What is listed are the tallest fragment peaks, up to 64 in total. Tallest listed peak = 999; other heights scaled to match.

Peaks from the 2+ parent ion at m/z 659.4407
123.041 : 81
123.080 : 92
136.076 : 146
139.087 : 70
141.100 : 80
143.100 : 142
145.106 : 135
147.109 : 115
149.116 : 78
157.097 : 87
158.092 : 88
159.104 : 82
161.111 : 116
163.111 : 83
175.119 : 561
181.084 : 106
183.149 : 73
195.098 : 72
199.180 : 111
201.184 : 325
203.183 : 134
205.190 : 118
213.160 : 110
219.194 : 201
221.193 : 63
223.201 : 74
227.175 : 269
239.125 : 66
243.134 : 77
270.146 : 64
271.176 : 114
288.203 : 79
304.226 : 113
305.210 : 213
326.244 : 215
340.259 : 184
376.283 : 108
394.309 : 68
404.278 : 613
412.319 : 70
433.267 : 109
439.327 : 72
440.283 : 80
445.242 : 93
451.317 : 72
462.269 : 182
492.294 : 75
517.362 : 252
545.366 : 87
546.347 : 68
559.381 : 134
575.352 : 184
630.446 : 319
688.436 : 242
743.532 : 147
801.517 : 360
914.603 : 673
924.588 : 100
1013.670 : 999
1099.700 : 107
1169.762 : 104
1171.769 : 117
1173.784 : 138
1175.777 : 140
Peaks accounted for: 914.603 y(8) | 404.278 b(1) | 175.119 y(1) | 801.517 y(7) | 630.446 b(3) | 517.362 b(2) | 688.436 y(6) | 305.210 tag ion | 340.259 internal LLL | 575.352 y(5) | 462.269 y(4) | 743.532 b(4) | 271.176 y(2)-NH3 | 376.283 a(1) | 445.242 y(4)-NH3 | 158.092 y(1)-NH3 | 288.203 y(2)
Call: [iTRAQ8plex]-VLLLLSSLR
Confidence in the match: firm
Calculated monoisotopic mass: 1316.8698 Da
Precursor error: -2.3 ppm
Intensity explained: 42%
Cleavages seen: 7 of 8
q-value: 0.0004
Organism: Phaeodactylum tricornutum
Precursor neutral mass: 1316.867 Da

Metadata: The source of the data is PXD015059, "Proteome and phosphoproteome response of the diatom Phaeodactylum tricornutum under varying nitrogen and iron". The sample comes from Phaeodactylum tricornutum. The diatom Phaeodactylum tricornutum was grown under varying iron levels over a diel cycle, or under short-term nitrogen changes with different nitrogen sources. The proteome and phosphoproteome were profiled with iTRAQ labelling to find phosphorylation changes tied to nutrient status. Recorded for this sample: material: cells. Digestion: trypsin. The instrument used was LTQ Orbitrap Velos.